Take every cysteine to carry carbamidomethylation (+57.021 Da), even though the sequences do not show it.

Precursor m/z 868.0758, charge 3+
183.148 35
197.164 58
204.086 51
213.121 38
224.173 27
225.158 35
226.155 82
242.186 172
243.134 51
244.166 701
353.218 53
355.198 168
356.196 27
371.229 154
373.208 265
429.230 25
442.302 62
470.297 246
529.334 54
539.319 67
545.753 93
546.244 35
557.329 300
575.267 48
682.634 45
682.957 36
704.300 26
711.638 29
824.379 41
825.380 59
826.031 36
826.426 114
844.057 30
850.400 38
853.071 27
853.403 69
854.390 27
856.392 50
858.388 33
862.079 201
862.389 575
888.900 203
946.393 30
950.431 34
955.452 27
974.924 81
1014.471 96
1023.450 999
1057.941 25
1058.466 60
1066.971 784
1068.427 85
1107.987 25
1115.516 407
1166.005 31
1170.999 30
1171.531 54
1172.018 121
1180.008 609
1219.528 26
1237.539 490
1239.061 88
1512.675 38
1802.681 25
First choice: KLEVSPGDEQSNVETREESDEPK
Certainty: almost certain, 99%
Modified residues: none; Error: +0.5 ppm
Matched peaks: y2 (244.166), y3 (373.208), y5 (575.267), y6 (704.300), y9++ (545.753), y10 (1219.528), y14++ (824.379), y15++ (888.900), y16++ (946.393), y17++ (974.924), y18++ (1023.450), y19++ (1066.971), y22++ (1237.539), y22+++ (825.380), b2 (242.186), b3 (371.229), b4 (470.297), b5 (557.329), b8 (826.426), b18++ (1014.471), b20++ (1115.516), b21++ (1180.008), y2-H2O (226.155), y3-H2O (355.198), y19-H2O++ (1057.941), y19-NH3++ (1058.466), y20-NH3++ (1107.987), y21-H2O++ (1172.018), b2-H2O (224.173), b2-NH3 (225.158), b3-H2O (353.218), b5-H2O (539.319), b21-NH3++ (1171.531), a4 (442.302), a5 (529.334), prec-H2O+++ (862.079), prec-NH3+++ (862.389), internal LE (243.134)

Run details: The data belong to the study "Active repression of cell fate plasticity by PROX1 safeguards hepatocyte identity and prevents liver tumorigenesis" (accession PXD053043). The analysed material came from Mus musculus. Enzyme: trypsin. How were the spectra acquired? On Orbitrap Exploris 480, using HCD.